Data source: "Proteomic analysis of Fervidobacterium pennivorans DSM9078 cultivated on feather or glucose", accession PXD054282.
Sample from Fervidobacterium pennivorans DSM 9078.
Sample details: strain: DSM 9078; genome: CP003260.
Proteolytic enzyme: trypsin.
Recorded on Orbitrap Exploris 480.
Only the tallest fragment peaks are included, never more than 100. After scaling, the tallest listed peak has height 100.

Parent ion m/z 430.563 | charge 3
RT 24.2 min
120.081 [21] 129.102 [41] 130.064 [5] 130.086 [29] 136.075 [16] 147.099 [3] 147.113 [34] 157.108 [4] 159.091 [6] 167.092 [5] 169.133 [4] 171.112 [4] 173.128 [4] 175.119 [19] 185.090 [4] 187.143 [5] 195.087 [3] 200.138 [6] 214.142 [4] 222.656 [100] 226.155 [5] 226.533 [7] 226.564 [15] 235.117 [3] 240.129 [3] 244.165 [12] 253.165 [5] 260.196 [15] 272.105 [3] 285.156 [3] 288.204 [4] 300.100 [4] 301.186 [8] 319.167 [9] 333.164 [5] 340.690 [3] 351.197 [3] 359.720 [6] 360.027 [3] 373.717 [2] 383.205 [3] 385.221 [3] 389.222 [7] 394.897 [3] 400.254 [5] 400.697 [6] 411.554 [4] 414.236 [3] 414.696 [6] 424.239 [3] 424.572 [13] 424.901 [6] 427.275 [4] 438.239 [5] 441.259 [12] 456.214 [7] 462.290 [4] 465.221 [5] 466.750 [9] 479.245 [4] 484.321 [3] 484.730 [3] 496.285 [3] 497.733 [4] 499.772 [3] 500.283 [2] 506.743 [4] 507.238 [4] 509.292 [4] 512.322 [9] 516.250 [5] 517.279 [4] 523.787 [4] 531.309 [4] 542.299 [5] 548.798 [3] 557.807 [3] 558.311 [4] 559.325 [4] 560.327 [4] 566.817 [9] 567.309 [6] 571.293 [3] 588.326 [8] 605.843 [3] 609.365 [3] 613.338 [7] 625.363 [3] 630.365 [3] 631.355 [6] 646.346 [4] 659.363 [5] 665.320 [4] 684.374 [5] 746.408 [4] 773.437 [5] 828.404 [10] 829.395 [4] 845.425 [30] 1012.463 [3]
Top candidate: GHRQWYTTIK, 0.99
Modifications: none | Explained intensity: 27% | Backbone bonds with an ion: 8 of 9 | Species: Fervidobacterium pennivorans | Observed mass: 1288.667 Da | Stretches of unproven order: R3-Q4
Annotated peaks: 129.102: y1-H2O; 147.113: y1; 130.086: y1-NH3; 136.075: imm(Y); 260.196: y2; 456.214: b7-H2O++; 159.091: imm(W); 414.696: b6++; 465.221: b7++; 333.164: b5++; 167.092: a2; 507.238: b8-NH3++; 462.290: y4; 665.320: b5; 411.554: y9+++; 479.245: b4; 506.743: b8-H2O++; 1012.463: b8-H2O; 195.087: b2; 240.129: b4++; 625.363: y5